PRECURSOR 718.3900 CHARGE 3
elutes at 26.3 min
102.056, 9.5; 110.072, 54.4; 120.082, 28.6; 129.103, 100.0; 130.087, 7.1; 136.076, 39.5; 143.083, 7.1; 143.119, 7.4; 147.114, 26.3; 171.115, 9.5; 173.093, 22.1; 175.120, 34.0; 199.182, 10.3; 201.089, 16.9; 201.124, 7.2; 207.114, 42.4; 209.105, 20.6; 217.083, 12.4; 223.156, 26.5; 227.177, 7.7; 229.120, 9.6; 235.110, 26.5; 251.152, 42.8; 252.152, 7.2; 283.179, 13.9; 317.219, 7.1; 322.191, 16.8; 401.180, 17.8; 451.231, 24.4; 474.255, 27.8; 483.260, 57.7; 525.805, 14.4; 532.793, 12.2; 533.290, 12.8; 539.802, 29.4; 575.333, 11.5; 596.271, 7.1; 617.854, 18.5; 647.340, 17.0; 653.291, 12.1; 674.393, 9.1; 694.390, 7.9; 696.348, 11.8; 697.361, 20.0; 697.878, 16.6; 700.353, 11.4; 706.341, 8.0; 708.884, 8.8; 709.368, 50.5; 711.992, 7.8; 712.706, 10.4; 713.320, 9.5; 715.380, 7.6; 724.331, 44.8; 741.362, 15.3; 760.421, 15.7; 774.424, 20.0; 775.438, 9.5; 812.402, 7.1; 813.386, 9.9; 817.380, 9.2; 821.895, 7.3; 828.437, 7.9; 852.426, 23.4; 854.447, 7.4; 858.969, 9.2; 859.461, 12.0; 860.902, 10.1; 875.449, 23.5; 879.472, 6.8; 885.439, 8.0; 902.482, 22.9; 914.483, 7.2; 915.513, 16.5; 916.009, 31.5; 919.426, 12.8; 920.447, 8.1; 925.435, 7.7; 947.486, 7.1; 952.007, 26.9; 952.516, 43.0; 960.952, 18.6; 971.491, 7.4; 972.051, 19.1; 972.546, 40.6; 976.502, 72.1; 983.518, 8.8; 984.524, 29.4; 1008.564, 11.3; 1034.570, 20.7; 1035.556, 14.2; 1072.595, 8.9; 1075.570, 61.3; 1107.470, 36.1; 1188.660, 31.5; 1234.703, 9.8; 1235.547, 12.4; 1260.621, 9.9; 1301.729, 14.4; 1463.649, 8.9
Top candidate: HLTDEGAKLIVTDINSEAVK
Est. probability: 99%
Mods: none | Calculated monoisotopic mass: 2152.1376 Da | Explained intensity: 44% | Backbone bonds with an ion: 16 of 19 | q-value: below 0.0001 | Protein match: Leucine dehydrogenase (DEACI_2530, A0A8S0WGR4) | Position in protein: 191-210 | Species: Acididesulfobacillus acetoxydans | Observed mass: 2152.148 Da
Annotation:
  147.11 y1
  317.22 y3
  533.29 y5
  647.34 y6
  760.42 y7
  875.45 y8
  976.50 y9
  1075.57 y10
  1188.66 y11
  1301.73 y12
  952.01 y18(2+)
  1008.56 y19(2+)
  251.15 b2
  596.27 b5
  653.29 b6
  724.33 b7
  852.43 b8
  483.26 b9(2+)
  539.80 b10(2+)
  697.36 b13(2+)
  854.45 b16(2+)
  129.10 y1-18
  130.09 y1-17
  947.49 b9-18
  474.26 b9-18(2+)
  223.16 a2
  712.71 parent-17(3+)
  102.06 imm E
  110.07 imm H
  952.52 y18(2+) isotope

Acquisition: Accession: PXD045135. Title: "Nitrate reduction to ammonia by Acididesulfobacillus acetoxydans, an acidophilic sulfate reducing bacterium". Origin (species): Acididesulfobacillus acetoxydans. Experimental condition: strain: DSM 29876; material: cells; medium: anoxic basal medium with glycerol and yeast extract; time: mid-exponential phase; treatment: nitrate as electron acceptor (20 mM nitrate). The protease used was trypsin. The measurements used Orbitrap Exploris 480 as the mass spectrometer and HCD for fragmentation.